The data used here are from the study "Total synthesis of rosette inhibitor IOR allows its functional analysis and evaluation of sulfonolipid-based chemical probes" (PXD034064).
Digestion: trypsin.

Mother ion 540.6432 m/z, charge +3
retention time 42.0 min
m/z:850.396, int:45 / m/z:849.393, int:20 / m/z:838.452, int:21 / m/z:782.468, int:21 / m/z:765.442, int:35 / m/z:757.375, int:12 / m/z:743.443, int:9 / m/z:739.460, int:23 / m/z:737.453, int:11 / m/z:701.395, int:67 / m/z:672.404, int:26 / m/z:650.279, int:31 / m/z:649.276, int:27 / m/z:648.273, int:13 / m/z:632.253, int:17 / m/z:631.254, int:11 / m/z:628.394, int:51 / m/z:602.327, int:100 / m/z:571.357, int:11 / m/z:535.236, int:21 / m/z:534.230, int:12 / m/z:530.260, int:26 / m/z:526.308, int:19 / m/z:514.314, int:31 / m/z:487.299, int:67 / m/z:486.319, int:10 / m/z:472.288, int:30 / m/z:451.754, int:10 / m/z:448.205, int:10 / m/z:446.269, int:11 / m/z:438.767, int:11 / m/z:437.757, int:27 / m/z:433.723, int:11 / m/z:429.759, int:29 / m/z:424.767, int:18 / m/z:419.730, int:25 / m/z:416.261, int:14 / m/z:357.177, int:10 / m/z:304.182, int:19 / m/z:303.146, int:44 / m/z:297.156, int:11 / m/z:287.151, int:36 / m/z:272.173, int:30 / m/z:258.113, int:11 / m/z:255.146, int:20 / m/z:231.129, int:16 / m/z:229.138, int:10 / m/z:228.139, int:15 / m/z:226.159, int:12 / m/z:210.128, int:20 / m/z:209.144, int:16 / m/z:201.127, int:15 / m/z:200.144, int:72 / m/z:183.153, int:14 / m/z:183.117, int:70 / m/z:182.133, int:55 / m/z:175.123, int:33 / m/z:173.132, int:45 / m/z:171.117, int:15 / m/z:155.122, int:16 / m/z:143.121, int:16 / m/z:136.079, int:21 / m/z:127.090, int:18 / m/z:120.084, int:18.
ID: FRPLPK(+43.01)HVDAAVAR (90%)
Mods: carbamylation on K6
Mass error: +1.3 ppm
Share of listed intensity explained: 28%
Bond coverage: 6 of 13
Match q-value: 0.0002
From protein: Kinesin motor domain-containing protein (PTSG_00960, F2TXZ8)
Position in protein: 147-160
Species: Salpingoeca rosetta
Measured neutral mass: 1618.908 Da
Annotated peaks: 602.33 = y6, 701.40 = y7, 487.30 = y5, 287.15 = b2-17, 765.44 = b6-17, 514.31 = b4, 419.73 = y8^2, 782.47 = b6, 838.45 = y8, 416.26 = y4, 451.75 = b7-17^2, 486.32 = a4, 357.18 = internal-VDAA